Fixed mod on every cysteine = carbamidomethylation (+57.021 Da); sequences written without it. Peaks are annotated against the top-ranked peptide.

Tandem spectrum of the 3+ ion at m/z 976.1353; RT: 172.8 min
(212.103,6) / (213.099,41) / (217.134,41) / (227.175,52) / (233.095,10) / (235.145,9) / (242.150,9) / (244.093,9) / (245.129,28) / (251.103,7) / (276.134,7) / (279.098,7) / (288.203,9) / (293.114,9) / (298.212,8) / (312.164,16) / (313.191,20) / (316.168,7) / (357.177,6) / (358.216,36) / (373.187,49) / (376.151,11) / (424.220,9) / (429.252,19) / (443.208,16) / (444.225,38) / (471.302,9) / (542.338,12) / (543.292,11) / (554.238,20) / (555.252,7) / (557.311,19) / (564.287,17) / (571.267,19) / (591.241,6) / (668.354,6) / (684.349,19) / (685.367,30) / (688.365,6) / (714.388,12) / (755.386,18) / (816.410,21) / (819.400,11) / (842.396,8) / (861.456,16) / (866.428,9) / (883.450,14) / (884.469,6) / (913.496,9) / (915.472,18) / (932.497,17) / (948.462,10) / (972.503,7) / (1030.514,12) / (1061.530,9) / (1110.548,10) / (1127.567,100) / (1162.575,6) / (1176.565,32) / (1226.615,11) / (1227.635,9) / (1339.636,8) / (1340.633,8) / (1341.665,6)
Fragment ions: 213.099: y2 +GH | 312.164: y3 +V | 443.208: y4 +M | 571.267: y5 +Q | 684.349: y6 +L | 755.386: y7 +A | 883.450: y8 +Q | 1030.514: y9 +F | 1127.567: y10 +P | 564.287: y10(2+) | 227.175: b2 +IL | 358.216: b3 +M | 471.302: b4 +L | 542.338: b5 +A | 714.388: b7 +GD | 861.456: b8 +F | 932.497: b9 +A | 1061.530: b10 +E | 1176.565: b11 +D | 1339.636: b12 +Y | 554.238: y5-NH3 | 866.428: y8-NH3 | 1110.548: y10-NH3 | 1340.633: y12-NH3 | 217.134: internal PF-CO | 233.095: internal TM | 242.150: internal LQ | 244.093: internal AGD | 245.129: internal PF | 251.103: internal DY-CO | 276.134: internal FQ | 279.098: internal DY | 293.114: internal YE | 316.168: internal MLA | 357.177: internal LAGD | 373.187: internal PFQ | 429.252: internal LMLA | 444.225: internal PFQA | 557.311: internal PFQAL | 685.367: internal PFQALQ
Candidate peptides:
  ILMLAGDFAEDYETMVPFQALQMVGH: firm, 99%
Monoisotopic mass: 2925.3751 Da; Bonds covered: 19 of 25; Species: Cupriavidus metallidurans; Precursor neutral mass: 2925.384 Da; Specificity: one end was not made by the enzyme; Residues the ladder does not order: G6-D7, E13-V16, G25-H26

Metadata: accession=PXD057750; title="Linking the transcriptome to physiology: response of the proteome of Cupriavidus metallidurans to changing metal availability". The sample analysed here came from Cupriavidus metallidurans CH34. The sample: medium: Tris-buffered mineral salt medium with sodium gluconate. The protease here was trypsin. The spectra come from Orbitrap Exploris 480, and fragmentation was by HCD.